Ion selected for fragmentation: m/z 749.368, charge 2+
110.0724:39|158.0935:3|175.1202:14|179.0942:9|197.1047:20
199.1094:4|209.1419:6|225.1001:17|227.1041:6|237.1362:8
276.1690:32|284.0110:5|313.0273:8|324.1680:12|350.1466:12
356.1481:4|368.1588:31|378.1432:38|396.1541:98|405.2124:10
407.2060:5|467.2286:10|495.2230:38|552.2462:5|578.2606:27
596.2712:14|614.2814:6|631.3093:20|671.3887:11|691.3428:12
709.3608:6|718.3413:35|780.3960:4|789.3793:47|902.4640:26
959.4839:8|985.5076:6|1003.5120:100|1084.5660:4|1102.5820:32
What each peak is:
175.12 → y1
276.17 → y2
405.21 → y3
631.31 → y5
718.34 → y6
789.38 → y7
902.46 → y8
1003.51 → y9
1102.58 → y10
396.15 → b3
495.22 → b4
596.27 → b5
709.36 → b6
780.40 → b7
158.09 → y1-17
614.28 → y5-17
985.51 → y9-18
1084.57 → y10-18
378.14 → b3-18
578.26 → b5-18
691.34 → b6-18
368.16 → a3
467.23 → a4
197.10 → int. SH-28
199.11 → int. PE-28
209.14 → int. HV-28
225.10 → int. SH
227.10 → int. PE
237.14 → int. HV
324.17 → int. SHV
356.15 → int. PEE
110.07 → H immonium
Peptide call: (+42.01)-ESHVTLASPEETR
Posterior probability: 0.99
Could also be: nothing close
Stretches of unproven order: E1-H3, P9-E10

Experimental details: This one is from Homo sapiens. Proteolytic enzyme: trypsin. These are HCD spectra.